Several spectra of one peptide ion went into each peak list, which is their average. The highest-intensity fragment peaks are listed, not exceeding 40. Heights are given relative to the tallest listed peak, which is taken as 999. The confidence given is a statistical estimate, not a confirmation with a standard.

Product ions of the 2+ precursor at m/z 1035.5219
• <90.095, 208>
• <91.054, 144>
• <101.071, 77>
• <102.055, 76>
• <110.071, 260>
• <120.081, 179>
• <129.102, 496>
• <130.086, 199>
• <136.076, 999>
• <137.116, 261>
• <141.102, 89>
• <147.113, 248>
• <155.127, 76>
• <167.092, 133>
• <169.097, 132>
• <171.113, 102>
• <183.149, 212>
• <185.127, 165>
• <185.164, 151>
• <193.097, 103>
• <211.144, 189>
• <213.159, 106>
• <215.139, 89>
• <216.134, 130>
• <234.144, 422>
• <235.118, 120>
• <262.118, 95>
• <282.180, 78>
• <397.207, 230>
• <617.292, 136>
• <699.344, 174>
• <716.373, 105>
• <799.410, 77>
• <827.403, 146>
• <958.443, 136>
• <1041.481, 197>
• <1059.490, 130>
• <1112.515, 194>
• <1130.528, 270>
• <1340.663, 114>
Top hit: LVEYH(cam)QMTAPLIGYYSK
Match probability: 80%
Alternatives: LVE(cam)YHQMTAPLIGYYSK, probability 20%
Positional isomers that this scan does not fully resolve.
Source protein: Adenylate kinase (adk, P69441); Residues: 168-184
Peak annotations for the first candidate: {"136.076": "imm Y", "129.102": "y1-18", "234.144": "y2", "1130.528": "b9", "110.071": "imm H", "147.113": "y1", "397.207": "y3", "183.149": "internal-PL-28", "130.086": "y1-17", "1041.481": "b8-18", "1112.515": "b9-18", "211.144": "internal-PL", "699.344": "b5", "185.164": "a2", "827.403": "b6", "617.292": "y5", "958.443": "b7", "169.097": "internal-AP", "1059.490": "b8", "216.134": "y2-18", "1340.663": "b11", "213.159": "b2", "171.113": "internal-IG", "141.102": "internal-AP-28", "282.180": "internal-APL", "101.071": "imm Q", "799.410": "a6", "102.055": "imm E"}

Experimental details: The analysed material came from Escherichia coli. MS/MS fragmentation: HCD.